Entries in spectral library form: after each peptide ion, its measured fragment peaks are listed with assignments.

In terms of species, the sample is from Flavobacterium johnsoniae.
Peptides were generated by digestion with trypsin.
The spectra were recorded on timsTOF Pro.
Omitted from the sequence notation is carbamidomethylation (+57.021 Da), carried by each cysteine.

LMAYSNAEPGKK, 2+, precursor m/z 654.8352
217.133 | 16 = a2
283.175 | 8 = int(PGK)
335.176 | 9
398.138 | 9
400.156 | 5
479.225 | 9 = b4
497.254 | 9 = y9²⁺
497.742 | 6
499.832 | 3
533.270 | 17
540.320 | 7 = y5-H2O
547.725 | 11
554.301 | 7
598.282 | 2 = y11²⁺
598.794 | 16
621.226 | 9
645.265 | 12
649.455 | 5
658.002 | 3
680.301 | 6 = b6
743.388 | 9
743.414 | 8 = y7
743.444 | 6
744.411 | 24
752.326 | 7
767.310 | 9
830.438 | 75 = y8
831.409 | 5
880.375 | 7 = b8
976.480 | 8 = y9-NH3
977.440 | 6 = b9
993.496 | 14 = y9
995.504 | 6
1064.550 | 12 = y10
1066.540 | 16
1069.308 | 2
1308.665 | 100 = parent
Certainty: 0.99